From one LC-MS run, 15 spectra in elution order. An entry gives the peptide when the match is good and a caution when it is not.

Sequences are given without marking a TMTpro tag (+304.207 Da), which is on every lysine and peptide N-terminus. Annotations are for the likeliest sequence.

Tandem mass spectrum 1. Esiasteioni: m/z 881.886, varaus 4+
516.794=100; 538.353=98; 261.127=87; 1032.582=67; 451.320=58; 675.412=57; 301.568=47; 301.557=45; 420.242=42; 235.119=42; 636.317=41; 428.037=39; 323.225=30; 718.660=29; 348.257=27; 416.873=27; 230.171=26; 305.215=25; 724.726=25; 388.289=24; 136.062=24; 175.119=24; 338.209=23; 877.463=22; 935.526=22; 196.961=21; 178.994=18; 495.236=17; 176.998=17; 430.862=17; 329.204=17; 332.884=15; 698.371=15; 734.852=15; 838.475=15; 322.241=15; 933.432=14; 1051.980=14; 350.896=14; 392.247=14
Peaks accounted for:
| m/z | ion |
|---|---|
| 516.794 | y6++ |
| 538.353 | y2 |
| 1032.582 | y6 |
| 451.320 | y1 |
| 675.412 | y3 |
| 420.242 | b1 |
| 235.119 | internal PH |
| 636.317 | b3 |
| 305.215 | tag ion |
| 338.209 | y3++ |
| 935.526 | y5 |
| 495.236 | internal PPYH |
| 329.204 | y3-H2O++ |
| 698.371 | y9++ |
| 838.475 | y4 |
| 392.247 | a1 |
Peptide call: DTDSTGS[+79.9663]PDRDGM[+15.9949]QPS[+79.9663]PHEPPYHSK as its M+2 isotope, low, 40%; DTDS[+79.9663]TGSPDRDGM[+15.9949]QPS[+79.9663]PHEPPYHSK as its M+2 isotope, very low, 15%; DTDST[+79.9663]GSPDRDGM[+15.9949]QPS[+79.9663]PHEPPYHSK as its M+2 isotope, very low, 10%; DTDS[+79.9663]TGS[+79.9663]PDRDGM[+15.9949]QPSPHEPPYHSK as its M+2 isotope, very low, 10%

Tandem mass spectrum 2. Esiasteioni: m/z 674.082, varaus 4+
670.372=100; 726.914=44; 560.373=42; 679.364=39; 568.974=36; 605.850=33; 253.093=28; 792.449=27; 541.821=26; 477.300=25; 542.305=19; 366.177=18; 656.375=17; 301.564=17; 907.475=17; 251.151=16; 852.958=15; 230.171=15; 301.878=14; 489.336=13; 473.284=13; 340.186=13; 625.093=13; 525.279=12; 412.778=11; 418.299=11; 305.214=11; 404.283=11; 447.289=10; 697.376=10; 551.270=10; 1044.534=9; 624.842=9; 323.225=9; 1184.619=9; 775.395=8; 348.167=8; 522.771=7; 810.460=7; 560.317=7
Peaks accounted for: no ion series assigned
Peptide call: no confident match

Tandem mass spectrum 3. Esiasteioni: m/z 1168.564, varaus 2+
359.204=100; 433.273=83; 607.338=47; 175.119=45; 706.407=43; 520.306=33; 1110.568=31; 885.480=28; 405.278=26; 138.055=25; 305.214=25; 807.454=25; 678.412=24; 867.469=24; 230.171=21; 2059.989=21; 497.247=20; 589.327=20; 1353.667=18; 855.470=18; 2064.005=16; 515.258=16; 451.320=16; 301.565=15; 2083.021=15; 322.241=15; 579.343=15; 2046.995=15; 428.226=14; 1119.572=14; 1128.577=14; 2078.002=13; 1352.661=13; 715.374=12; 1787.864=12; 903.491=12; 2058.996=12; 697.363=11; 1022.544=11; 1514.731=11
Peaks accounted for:
| m/z | ion |
|---|---|
| 359.204 | y3 |
| 433.273 | b1 |
| 607.338 | b3 |
| 175.119 | y1 |
| 706.407 | b4 |
| 520.306 | b2 |
| 885.480 | y9-H3PO4 |
| 405.278 | a1 |
| 305.214 | tag ion |
| 807.454 | b5 |
| 678.412 | a4 |
| 589.327 | b3-H2O |
| 1353.667 | b10 isotope |
| 515.258 | y5-H3PO4 |
| 579.343 | a3 |
| 428.226 | y4-H3PO4 |
| 1352.661 | b10 |
| 715.374 | y7-H3PO4 |
| 1022.544 | b7 |
Peptide call: QSSVTSQSQDVASLSS[+79.9663]PSR as its M+1 isotope, high, 95%

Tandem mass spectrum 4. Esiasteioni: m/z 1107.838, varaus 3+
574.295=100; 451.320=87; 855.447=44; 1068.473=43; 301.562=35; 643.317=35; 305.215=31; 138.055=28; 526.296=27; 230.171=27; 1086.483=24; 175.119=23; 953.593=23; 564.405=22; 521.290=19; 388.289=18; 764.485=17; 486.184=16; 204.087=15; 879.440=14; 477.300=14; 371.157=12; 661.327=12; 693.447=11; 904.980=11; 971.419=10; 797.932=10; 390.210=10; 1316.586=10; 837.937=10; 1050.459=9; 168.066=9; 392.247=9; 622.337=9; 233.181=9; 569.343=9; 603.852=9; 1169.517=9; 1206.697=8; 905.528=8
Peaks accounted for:
| m/z | ion |
|---|---|
| 574.295 | y5 |
| 855.447 | b11++ |
| 643.317 | y6-H3PO4 |
| 305.215 | tag ion |
| 1086.483 | y11-H3PO4 |
| 175.119 | y1 |
| 953.593 | b3 |
| 486.184 | internal PGTDD |
| 477.300 | b3++ |
| 371.157 | internal PGTD |
| 904.980 | b12++ |
| 797.932 | b10++ |
| 390.210 | y3 |
| 392.247 | b1 |
| 569.343 | b5++ |
| 603.852 | b6-H2O++ |
| 1206.697 | b6-H2O |
Peptide call: SKEPSSPGTDDVFT[+79.9663]PGSSDS[+79.9663]PSSQR as its M+1 isotope, low, 60%; SKEPSSPGTDDVFT[+79.9663]PGSS[+79.9663]DSPSSQR as its M+1 isotope, very low, 15%; SKEPSSPGTDDVFT[+79.9663]PGS[+79.9663]SDSPSSQR as its M+1 isotope, very low, 10%

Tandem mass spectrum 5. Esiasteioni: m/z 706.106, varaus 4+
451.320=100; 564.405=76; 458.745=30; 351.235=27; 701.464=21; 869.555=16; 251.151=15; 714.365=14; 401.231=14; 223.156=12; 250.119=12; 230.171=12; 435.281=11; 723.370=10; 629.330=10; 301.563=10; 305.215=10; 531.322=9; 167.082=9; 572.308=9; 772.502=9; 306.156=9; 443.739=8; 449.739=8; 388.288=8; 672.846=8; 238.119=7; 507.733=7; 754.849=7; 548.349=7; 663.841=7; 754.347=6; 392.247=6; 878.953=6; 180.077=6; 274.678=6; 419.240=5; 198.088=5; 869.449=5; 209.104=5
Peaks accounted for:
| m/z | ion |
|---|---|
| 451.320 | y1 |
| 564.405 | y2 |
| 458.745 | b6-H3PO4++ |
| 351.235 | y3++ |
| 701.464 | y3 |
| 869.555 | y5 |
| 251.151 | internal HL |
| 401.231 | b5-H3PO4++ |
| 223.156 | internal HL-CO |
| 435.281 | y5++ |
| 723.370 | b11-H3PO4++ |
| 629.330 | b9-H3PO4++ |
| 305.215 | tag ion |
| 531.322 | b2-NH3 |
| 572.308 | b8-H3PO4++ |
| 772.502 | y4 |
| 306.156 | internal PAH |
| 672.846 | b10-H3PO4++ |
| 507.733 | b6++ |
| 548.349 | b2 |
| 392.247 | b1 |
| 274.678 | b2++ |
| 419.240 | internal PAHL |
| 209.104 | internal AH |
Peptide call: SRPSS[+79.9663]DLNNSTLQS[+79.9663]PAHLK as its M+1 isotope, moderate, 65%; SRPS[+79.9663]SDLNNSTLQS[+79.9663]PAHLK as its M+1 isotope, very low, 30%

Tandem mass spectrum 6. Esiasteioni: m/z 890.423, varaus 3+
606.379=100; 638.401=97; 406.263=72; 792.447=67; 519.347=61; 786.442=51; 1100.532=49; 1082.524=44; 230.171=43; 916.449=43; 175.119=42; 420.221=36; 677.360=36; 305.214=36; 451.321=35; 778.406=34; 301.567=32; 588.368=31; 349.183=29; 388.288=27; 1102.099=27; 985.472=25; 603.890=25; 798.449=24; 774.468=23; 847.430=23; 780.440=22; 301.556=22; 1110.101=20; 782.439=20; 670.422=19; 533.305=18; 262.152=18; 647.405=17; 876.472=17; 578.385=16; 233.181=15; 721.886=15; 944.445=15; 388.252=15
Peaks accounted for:
| m/z | ion |
|---|---|
| 606.379 | b3 |
| 638.401 | b7-H3PO4++ |
| 406.263 | b1 |
| 519.347 | b2 |
| 175.119 | y1 |
| 420.221 | y4 |
| 677.360 | y7 |
| 305.214 | tag ion |
| 778.406 | y8 |
| 588.368 | b3-H2O |
| 349.183 | y3 |
| 603.890 | b6++ |
| 774.468 | b5 |
| 847.430 | y9-H3PO4 |
| 533.305 | y5 |
| 262.152 | y2 |
| 578.385 | a3 |
Peptide call: TLSPAKS[+79.9663]PSS[+79.9663]S[+79.9663]TGSIASSR, low, 60%; TLSPAKS[+79.9663]PS[+79.9663]SS[+79.9663]TGSIASSR, very low, 25%; TLSPAKSPS[+79.9663]S[+79.9663]S[+79.9663]TGSIASSR, very low, 5%

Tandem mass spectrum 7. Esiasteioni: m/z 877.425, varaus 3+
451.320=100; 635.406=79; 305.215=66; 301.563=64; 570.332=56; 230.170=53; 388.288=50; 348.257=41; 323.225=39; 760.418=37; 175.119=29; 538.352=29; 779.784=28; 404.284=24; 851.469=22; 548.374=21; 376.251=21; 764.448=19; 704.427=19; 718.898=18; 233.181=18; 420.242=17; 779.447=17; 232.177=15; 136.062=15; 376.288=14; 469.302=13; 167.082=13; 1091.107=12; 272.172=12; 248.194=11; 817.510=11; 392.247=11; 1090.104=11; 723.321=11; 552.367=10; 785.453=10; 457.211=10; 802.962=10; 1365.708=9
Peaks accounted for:
| m/z | ion |
|---|---|
| 451.320 | y1 |
| 635.406 | y3 |
| 305.215 | tag ion |
| 570.332 | b5++ |
| 348.257 | a1 |
| 538.352 | y2 |
| 376.251 | b1 |
| 704.427 | y4-H3PO4 |
| 718.898 | b8-H3PO4++ |
| 469.302 | b3++ |
| 817.510 | y5-H3PO4 |
Peptide call: AKESDLS[+79.9663]DT[+79.9663]LS[+79.9663]PSK, high, 95%

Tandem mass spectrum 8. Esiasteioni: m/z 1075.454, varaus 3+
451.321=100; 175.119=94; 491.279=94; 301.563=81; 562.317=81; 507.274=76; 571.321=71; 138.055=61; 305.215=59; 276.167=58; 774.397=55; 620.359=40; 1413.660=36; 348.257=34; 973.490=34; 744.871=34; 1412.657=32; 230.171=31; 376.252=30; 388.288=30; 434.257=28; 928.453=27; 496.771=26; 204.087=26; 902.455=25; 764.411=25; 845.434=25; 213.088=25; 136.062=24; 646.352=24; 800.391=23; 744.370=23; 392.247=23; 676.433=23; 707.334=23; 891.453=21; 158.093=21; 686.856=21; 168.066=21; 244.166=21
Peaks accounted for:
| m/z | ion |
|---|---|
| 175.119 | y1 |
| 491.279 | b2 |
| 562.317 | b3 |
| 571.321 | y5-H3PO4 |
| 305.215 | tag ion |
| 774.397 | b5 |
| 1413.660 | y12-H3PO4 isotope |
| 348.257 | a1 |
| 973.490 | b8 |
| 1412.657 | y12-H3PO4 |
| 376.252 | b1 |
| 928.453 | y8-H3PO4 |
| 902.455 | b7 |
| 845.434 | b6 |
| 213.088 | internal PD |
| 800.391 | y7-H3PO4 |
| 158.093 | y1-NH3 |
Peptide call: ADAPDAGAQS[+79.9663]DSELPSYHQNDVS[+79.9663]LDR as its M+2 isotope, low, 45%; ADAPDAGAQSDS[+79.9663]ELPSYHQNDVS[+79.9663]LDR as its M+2 isotope, very low, 35%

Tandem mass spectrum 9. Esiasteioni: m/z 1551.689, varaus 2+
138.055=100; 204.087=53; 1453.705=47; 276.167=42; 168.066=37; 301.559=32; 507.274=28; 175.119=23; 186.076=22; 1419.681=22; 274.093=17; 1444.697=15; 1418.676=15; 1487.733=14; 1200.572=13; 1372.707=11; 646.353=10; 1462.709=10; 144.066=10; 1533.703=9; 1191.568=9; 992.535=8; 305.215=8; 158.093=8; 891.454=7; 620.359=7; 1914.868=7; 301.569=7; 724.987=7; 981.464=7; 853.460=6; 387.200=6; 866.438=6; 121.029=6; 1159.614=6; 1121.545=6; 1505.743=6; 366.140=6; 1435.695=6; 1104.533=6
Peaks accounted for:
| m/z | ion |
|---|---|
| 276.167 | y2 |
| 507.274 | b2 |
| 175.119 | y1 |
| 1419.681 | y14-H3PO4 isotope |
| 1418.676 | y14-H3PO4 |
| 1487.733 | b11-H3PO4 |
| 1372.707 | b10-H3PO4 |
| 646.353 | y6 |
| 1533.703 | y15-H3PO4 |
| 992.535 | b6 |
| 305.215 | tag ion |
| 158.093 | y1-NH3 |
| 891.454 | y9 |
| 620.359 | b3 |
| 387.200 | y3-H2O |
| 1121.545 | y11 |
Peptide call: SDISERPS[+79.9663]VDDVES[+79.9663]ETGSTGALETR as its M+1 isotope, moderate, 70%; SDISERPS[+79.9663]VDDVESET[+79.9663]GSTGALETR as its M+1 isotope, very low, 10%; SDIS[+79.9663]ERPSVDDVES[+79.9663]ETGSTGALETR as its M+1 isotope, very low, 5%

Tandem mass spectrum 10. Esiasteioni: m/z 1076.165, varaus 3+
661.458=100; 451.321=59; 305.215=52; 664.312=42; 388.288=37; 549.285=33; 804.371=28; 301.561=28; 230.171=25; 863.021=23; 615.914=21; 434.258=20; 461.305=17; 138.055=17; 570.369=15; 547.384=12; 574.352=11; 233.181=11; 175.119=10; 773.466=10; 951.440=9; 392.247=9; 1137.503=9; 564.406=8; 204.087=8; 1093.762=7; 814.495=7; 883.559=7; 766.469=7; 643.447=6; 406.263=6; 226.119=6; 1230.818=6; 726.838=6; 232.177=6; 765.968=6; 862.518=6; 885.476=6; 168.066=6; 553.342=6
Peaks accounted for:
| m/z | ion |
|---|---|
| 661.458 | y3 |
| 451.321 | y1 |
| 305.215 | tag ion |
| 664.312 | b3 |
| 549.285 | b2 |
| 804.371 | b5-H3PO4 |
| 615.914 | y5++ |
| 434.258 | b1 |
| 570.369 | internal HK |
| 547.384 | y4++ |
| 773.466 | y8++ |
| 951.440 | b6-H3PO4 |
| 1137.503 | b8-H3PO4 |
| 564.406 | y2 |
| 1093.762 | y4 |
| 643.447 | y3-H2O |
| 406.263 | a1 |
| 1230.818 | y5 |
Peptide call: EDDGT[+79.9663]FGEYS[+79.9663]DAEDHKPLK as its M+1 isotope, low, 55%; EDDGT[+79.9663]FGEY[+79.9663]SDAEDHKPLK as its M+1 isotope, very low, 35%; EDDGTFGEY[+79.9663]S[+79.9663]DAEDHKPLK as its M+1 isotope, very low, 5%

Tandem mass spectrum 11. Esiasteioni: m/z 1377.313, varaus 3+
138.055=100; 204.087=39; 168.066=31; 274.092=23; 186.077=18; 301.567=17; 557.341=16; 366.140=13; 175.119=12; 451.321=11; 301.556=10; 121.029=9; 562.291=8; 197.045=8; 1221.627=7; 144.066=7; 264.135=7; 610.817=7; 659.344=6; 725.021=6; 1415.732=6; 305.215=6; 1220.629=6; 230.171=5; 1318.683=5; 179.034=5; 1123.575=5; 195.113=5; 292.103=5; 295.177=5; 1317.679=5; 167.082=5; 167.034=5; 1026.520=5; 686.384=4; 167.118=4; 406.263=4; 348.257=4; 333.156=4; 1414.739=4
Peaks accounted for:
| m/z | ion |
|---|---|
| 557.341 | y5 |
| 175.119 | y1 |
| 562.291 | y10++ |
| 1221.627 | y11 isotope |
| 610.817 | y11++ |
| 659.344 | y12++ |
| 1415.732 | y13 isotope |
| 305.215 | tag ion |
| 1220.629 | y11 |
| 1318.683 | y12 isotope |
| 1123.575 | y10 |
| 1317.679 | y12 |
| 1026.520 | y9 |
| 686.384 | y6 |
| 406.263 | b1 |
| 1414.739 | y13 |
Peptide call: TLGSQS[+79.9663]FNTSDSTM[+15.9949]LTPPSS[+79.9663]PPPPPPPNEEPATLR as its M+2 isotope, very low, 10%; TLGS[+79.9663]QSFNTSDSTM[+15.9949]LTPPSS[+79.9663]PPPPPPPNEEPATLR as its M+2 isotope, very low, 10%; TLGSQS[+79.9663]FNTSDSTM[+15.9949]LT[+79.9663]PPSSPPPPPPPNEEPATLR as its M+2 isotope, very low, 10%; TLGS[+79.9663]QSFNTSDSTM[+15.9949]LT[+79.9663]PPSSPPPPPPPNEEPATLR as its M+2 isotope, very low, 10%

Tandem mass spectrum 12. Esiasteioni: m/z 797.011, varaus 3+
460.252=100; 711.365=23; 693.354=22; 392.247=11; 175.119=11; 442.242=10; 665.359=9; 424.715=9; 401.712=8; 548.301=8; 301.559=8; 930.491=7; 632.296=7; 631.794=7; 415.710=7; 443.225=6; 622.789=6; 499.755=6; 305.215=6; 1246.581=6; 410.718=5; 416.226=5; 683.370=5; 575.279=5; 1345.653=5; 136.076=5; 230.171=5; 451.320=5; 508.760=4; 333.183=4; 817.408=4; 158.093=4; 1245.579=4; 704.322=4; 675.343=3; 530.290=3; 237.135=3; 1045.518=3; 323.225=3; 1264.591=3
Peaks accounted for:
| m/z | ion |
|---|---|
| 460.252 | y4 |
| 711.365 | b4-H3PO4 |
| 392.247 | b1 |
| 175.119 | y1 |
| 442.242 | y4-H2O |
| 424.715 | b5-H3PO4++ |
| 548.301 | b3-H3PO4 |
| 930.491 | y8 |
| 443.225 | y4-NH3 |
| 305.215 | tag ion |
| 1246.581 | y11-H3PO4 isotope |
| 575.279 | y5 |
| 136.076 | imm Y |
| 817.408 | y7 |
| 158.093 | y1-NH3 |
| 1245.579 | y11-H3PO4 |
| 704.322 | y6 |
| 237.135 | internal HV |
| 1045.518 | y9 |
Peptide call: SSS[+79.9663]YHVS[+79.9663]MDLLEDPTSR as its M+1 isotope, low, 55%; SS[+79.9663]SYHVS[+79.9663]MDLLEDPTSR as its M+1 isotope, low, 40%

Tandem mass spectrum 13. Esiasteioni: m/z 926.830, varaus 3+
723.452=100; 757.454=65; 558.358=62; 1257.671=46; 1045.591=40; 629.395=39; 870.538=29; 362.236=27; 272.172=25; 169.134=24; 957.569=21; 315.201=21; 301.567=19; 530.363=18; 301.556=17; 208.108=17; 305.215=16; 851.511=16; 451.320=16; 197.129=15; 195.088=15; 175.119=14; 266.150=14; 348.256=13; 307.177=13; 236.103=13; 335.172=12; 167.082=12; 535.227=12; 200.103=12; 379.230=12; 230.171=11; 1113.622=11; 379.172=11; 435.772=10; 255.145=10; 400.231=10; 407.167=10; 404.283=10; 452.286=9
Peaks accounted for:
| m/z | ion |
|---|---|
| 723.452 | y6 |
| 757.454 | b5 |
| 558.358 | b3 |
| 1257.671 | y11 |
| 1045.591 | y9 |
| 629.395 | b4 |
| 870.538 | b6 |
| 362.236 | b1 |
| 272.172 | y2 |
| 169.134 | internal PV-CO |
| 957.569 | b7 |
| 530.363 | a3 |
| 305.215 | tag ion |
| 851.511 | y7 |
| 197.129 | internal PV |
| 195.088 | internal GH |
| 175.119 | y1 |
| 535.227 | internal PN[+0.9840]GHQ |
| 200.103 | internal AQ |
| 1113.622 | b9-H3PO4 |
| 255.145 | y2-NH3 |
| 400.231 | y3 |
| 407.167 | internal PN[+0.9840]GH |
| 452.286 | internal QPLL |
Peptide call: GPVAQLSS[+79.9663]SPVLPN[+0.9840]GHQPLLQPR as its M+1 isotope, high, 90%

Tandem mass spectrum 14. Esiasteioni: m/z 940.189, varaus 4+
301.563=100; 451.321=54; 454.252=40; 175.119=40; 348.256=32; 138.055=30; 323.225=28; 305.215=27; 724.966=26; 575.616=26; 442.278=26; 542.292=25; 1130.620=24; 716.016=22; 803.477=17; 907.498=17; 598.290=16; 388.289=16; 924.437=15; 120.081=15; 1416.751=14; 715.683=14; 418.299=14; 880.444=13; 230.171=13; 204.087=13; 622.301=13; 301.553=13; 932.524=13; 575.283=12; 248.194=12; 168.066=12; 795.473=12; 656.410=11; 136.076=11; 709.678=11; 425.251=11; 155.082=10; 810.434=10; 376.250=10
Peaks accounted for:
| m/z | ion |
|---|---|
| 454.252 | b5++ |
| 175.119 | y1 |
| 305.215 | tag ion |
| 575.616 | b12+++ isotope |
| 442.278 | y4 |
| 1130.620 | y10 |
| 803.477 | y7 |
| 907.498 | b5 |
| 120.081 | imm F |
| 932.524 | y8 |
| 575.283 | b12+++ |
| 656.410 | y6 |
| 425.251 | y4-NH3 |
Peptide call: FSRPDESSQNRDSAPTT[+79.9663]PTS[+79.9663]PTEFLTPGLR as its M+2 isotope, very low, 20%; FSRPDES[+79.9663]SQNRDSAPTTPTS[+79.9663]PTEFLTPGLR as its M+2 isotope, very low, 10%; FSRPDESSQNRDS[+79.9663]APTTPTS[+79.9663]PTEFLTPGLR as its M+2 isotope, very low, 10%; FSRPDESSQNRDSAPT[+79.9663]TPTS[+79.9663]PTEFLTPGLR as its M+2 isotope, very low, 5%

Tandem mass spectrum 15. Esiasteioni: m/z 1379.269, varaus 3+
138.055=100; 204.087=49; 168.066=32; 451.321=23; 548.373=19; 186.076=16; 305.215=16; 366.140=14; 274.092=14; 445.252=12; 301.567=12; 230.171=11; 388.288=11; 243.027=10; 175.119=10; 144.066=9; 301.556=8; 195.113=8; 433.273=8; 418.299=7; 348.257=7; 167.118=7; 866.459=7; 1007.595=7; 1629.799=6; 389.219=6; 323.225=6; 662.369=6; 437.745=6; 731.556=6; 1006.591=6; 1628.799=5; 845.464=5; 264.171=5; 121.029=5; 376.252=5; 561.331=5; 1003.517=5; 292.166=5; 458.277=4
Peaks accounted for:
| m/z | ion |
|---|---|
| 305.215 | tag ion |
| 445.252 | y4 |
| 175.119 | y1 |
| 433.273 | b1 |
| 1629.799 | y15-CH4SO isotope |
| 1628.799 | y15-CH4SO |
| 845.464 | b4 |
| 561.331 | b2 |
Peptide call: QQFHS[+79.9663]KPADS[+79.9663]DSDDDPLEAFM[+15.9949]AEVEDQAAR as its M+2 isotope, very low, 20%; QQFHS[+79.9663]KPADSDS[+79.9663]DDDPLEAFM[+15.9949]AEVEDQAAR as its M+2 isotope, very low, 20%; QQFHSKPADS[+79.9663]DS[+79.9663]DDDPLEAFM[+15.9949]AEVEDQAAR as its M+2 isotope, very low, 20%

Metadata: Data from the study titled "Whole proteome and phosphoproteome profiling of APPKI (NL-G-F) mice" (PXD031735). Sampled organism(s): Mus musculus. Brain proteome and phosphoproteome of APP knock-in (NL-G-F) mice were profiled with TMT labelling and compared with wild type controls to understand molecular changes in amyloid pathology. The protease used was trypsin. For these measurements the instrument was Q Exactive HF and fragmentation was done by HCD.